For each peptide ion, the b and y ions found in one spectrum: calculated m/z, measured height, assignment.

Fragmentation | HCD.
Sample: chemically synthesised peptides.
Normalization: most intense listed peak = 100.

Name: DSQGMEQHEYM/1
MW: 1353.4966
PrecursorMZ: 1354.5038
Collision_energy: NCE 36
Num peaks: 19
150.058 7 y1
203.066 3 b2
313.122 13 y2
331.125 8 b3
388.146 50 b4
442.164 6 y3
519.187 27 b5
579.223 100 y4
648.229 33 b6
707.282 12 y5
776.288 19 b7
836.324 10 y6
913.347 67 b8
967.365 4 y7
1024.386 21 y8
1042.389 70 b9
1152.445 2 y9
1205.453 18 b10
1239.477 8 y10

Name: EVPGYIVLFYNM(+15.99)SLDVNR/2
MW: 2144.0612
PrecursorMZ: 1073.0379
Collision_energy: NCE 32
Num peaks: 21
175.119 18 y1
229.118 12 b2
289.162 36 y2
383.193 4 b4
388.230 57 y3
503.257 29 y4
546.256 20 b5
659.340 35 b6
703.373 29 y6
758.408 17 b7
850.409 20 y7
871.492 10 b8
958.982 34 y16^2
964.452 54 y8
1018.561 6 b9
1127.515 87 y9
1181.624 1 b10
1274.583 100 y10
1387.667 74 y11
1486.736 43 y12
1599.820 10 y13

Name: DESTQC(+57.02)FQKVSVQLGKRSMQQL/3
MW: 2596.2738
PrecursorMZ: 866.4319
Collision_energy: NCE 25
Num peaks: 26
245.077 68 b2
260.160 21 y2
332.109 23 b3
474.258 16 y8^2
530.800 24 y9^2
594.830 18 y10^2
612.272 11 b10^2
655.788 18 b11^2
687.880 32 y12^2
721.246 22 b6
737.414 17 y13^2
762.393 20 y6
769.351 15 b13^2
801.461 34 y14^2
825.893 17 b14^2
854.404 47 b15^2
865.491 28 y15^2
939.025 60 y16^2
947.509 59 y8
1019.040 100 y17^2
1060.593 28 y9
1083.070 53 y18^2
1133.593 33 y19^2
1169.568 47 b20^2
1177.109 43 y20^2
1188.652 19 y10

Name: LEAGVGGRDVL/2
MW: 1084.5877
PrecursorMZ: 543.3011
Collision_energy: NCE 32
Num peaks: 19
132.102 2 y1
231.170 1 y2
243.134 52 b2
314.171 7 b3
358.208 1 y7^2
371.193 5 b4
422.238 1 y9^2
428.220 1 b9^2
470.261 2 b5
477.754 1 b10^2
502.298 1 y4
559.320 6 y5
616.341 72 y6
715.410 12 y7
772.431 43 y8
843.468 100 y9
855.432 3 b9
954.500 5 b10
972.511 15 y10

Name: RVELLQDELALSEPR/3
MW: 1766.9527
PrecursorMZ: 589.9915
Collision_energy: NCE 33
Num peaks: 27
175.119 5 y1
256.177 1 b2
272.172 65 y2
301.169 4 y5^2
306.197 6 b5^2
336.687 1 y6^2
370.227 7 b6^2
385.219 10 b3
401.214 14 y3
427.740 10 b7^2
488.246 78 y4
492.261 15 b8^2
498.303 38 b4
548.803 5 b9^2
584.322 4 b10^2
601.330 81 y5
611.388 55 b5
672.367 100 y6
739.446 35 b6
785.452 30 y7
854.473 37 b7
914.494 7 y8
983.516 90 b8
1029.521 13 y9
1096.600 12 b9
1157.580 1 y10
1167.637 21 b10

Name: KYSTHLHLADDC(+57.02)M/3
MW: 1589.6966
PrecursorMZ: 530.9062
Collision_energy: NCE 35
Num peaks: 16
150.058 100 y1
292.166 9 b2
310.089 11 y2
379.198 2 b3
434.227 33 b7^2
480.245 2 b4
490.769 38 b8^2
526.288 19 b9^2
583.801 31 b10^2
617.304 7 b5
641.315 71 b11^2
721.330 8 b12^2
730.388 15 b6
867.447 16 b7
980.531 5 b8
1281.622 3 b11

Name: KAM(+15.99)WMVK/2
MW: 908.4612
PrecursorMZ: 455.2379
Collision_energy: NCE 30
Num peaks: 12
147.113 100 y1
200.139 7 b2
246.181 26 y2
347.175 2 b3
377.222 6 y3
382.185 2 b6^2
533.254 6 b4
563.301 9 y4
664.295 24 b5
710.336 46 y5
763.363 23 b6
781.374 90 y6

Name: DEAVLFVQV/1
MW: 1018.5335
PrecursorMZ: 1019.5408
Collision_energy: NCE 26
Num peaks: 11
245.077 5 b2
246.145 22 y2
316.114 39 b3
345.213 14 y3
415.182 58 b4
492.282 13 y4
528.266 68 b5
605.366 14 y5
675.335 100 b6
774.403 54 b7
902.462 7 b8

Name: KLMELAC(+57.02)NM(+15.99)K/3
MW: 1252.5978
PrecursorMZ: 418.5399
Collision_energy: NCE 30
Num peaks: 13
147.113 24 y1
242.186 8 b2
284.615 17 y4^2
294.148 21 y2
320.133 4 y5^2
373.227 22 b3
408.191 42 y3
502.269 86 b4
568.222 100 y4
615.353 62 b5
639.259 52 y5
686.391 4 b6
752.343 3 y6

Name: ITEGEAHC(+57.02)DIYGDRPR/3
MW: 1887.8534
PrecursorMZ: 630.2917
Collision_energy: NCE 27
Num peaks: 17
214.640 7 y3^2
215.139 21 b2
382.196 1 y6^2
428.273 3 y3
438.738 13 y7^2
530.246 1 b5
576.267 6 y9^2
600.321 2 y5
644.796 16 y10^2
680.315 21 y11^2
744.836 7 y12^2
773.347 52 y13^2
837.868 100 y14^2
876.469 2 y7
888.392 74 y15^2
1013.399 4 b9
1461.595 1 b13

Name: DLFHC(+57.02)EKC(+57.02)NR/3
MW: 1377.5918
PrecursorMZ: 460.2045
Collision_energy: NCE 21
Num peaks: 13
175.119 1 y1
229.118 12 b2
289.147 1 y4^2
376.187 1 b3
433.684 8 y6^2
449.193 5 y3
502.213 36 y7^2
513.246 1 b4
575.748 100 y8^2
632.290 1 y9^2
706.330 1 y5
802.319 2 b6
866.361 4 y6

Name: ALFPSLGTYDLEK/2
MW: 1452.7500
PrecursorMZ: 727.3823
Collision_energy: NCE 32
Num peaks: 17
147.113 8 y1
185.128 47 b2
276.155 6 y2
332.197 7 b3
389.239 10 y3
429.250 1 b4
469.745 1 y8^2
504.266 11 y4
561.787 72 y10^2
635.322 23 y11^2
667.330 10 y5
768.377 10 y6
825.399 53 y7
938.483 33 y8
1025.515 52 y9
1122.568 100 y10
1269.636 9 y11

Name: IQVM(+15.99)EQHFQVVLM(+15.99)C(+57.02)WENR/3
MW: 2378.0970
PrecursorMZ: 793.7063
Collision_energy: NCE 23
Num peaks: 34
175.119 4 y1
242.150 51 b2
289.162 8 y2
341.218 11 b3
418.204 6 y3
441.711 2 b7^2
456.179 7 y6^2
488.254 2 b4
512.721 14 y7^2
562.255 11 y8^2
579.274 26 b9^2
604.284 8 y4
611.789 4 y9^2
628.808 44 b10^2
678.342 32 b11^2
734.884 9 b12^2
764.314 21 y5
808.402 9 b13^2
817.882 6 y12^2
881.911 5 y13^2
882.414 6 b7
911.350 30 y6
946.433 8 y14^2
981.457 2 b15^2
1019.950 31 y15^2
1024.434 35 y7
1029.482 1 b8
1069.484 100 y16^2
1123.502 19 y8
1133.514 2 y17^2
1222.571 8 y9
1256.609 7 b10
1355.678 6 b11
1468.762 2 b12